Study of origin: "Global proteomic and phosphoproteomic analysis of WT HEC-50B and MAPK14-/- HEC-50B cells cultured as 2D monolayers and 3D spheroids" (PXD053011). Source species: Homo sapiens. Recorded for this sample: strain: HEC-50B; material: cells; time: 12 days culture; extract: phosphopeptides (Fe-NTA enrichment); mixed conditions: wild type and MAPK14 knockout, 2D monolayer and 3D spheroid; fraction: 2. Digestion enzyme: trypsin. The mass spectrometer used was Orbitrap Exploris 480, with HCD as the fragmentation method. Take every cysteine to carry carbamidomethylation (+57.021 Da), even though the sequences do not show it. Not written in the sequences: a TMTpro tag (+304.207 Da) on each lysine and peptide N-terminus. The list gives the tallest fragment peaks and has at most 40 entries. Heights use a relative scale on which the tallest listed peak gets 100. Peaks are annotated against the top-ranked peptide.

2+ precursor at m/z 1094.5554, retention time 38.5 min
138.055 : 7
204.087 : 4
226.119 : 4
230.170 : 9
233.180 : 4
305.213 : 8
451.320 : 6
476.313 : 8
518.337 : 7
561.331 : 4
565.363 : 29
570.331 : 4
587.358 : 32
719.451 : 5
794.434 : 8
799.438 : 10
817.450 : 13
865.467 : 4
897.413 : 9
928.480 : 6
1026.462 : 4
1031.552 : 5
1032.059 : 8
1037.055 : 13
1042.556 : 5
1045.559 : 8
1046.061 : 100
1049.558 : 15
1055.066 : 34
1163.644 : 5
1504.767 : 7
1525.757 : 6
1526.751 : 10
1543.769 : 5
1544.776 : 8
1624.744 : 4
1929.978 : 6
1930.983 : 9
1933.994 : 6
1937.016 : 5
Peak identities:
451.320 y1 +K
565.363 y3 +GG
794.434 y6 +GGD
865.467 y7 +A
1049.558 y9 +PS
518.337 b2 +GR
897.413 b5 +S[+79.9663]PD
1026.462 b6 +E
1031.552 y9-H2O
587.358 b3-H3PO4
799.438 b5-H3PO4
928.480 b6-H3PO4
1525.757 b13-H3PO4
1045.559 precursor-H3PO4++
305.213 intact tag
1526.751 b13-H3PO4 isotope
Candidate sequences:
1) GRS[+79.9663]PDELPSAGGDGGK	probable
Modified residues: phosphorylation on S3
Molecular formula: C76[13C]14H149N22[15N]4O34P
Calculated monoisotopic mass: 2187.0818 Da
Share of listed intensity explained: 38%
Cleavages seen: 8 of 15
Order not fixed by the main ion series: G1-R2, S3-D5, P8-S9, G11-D13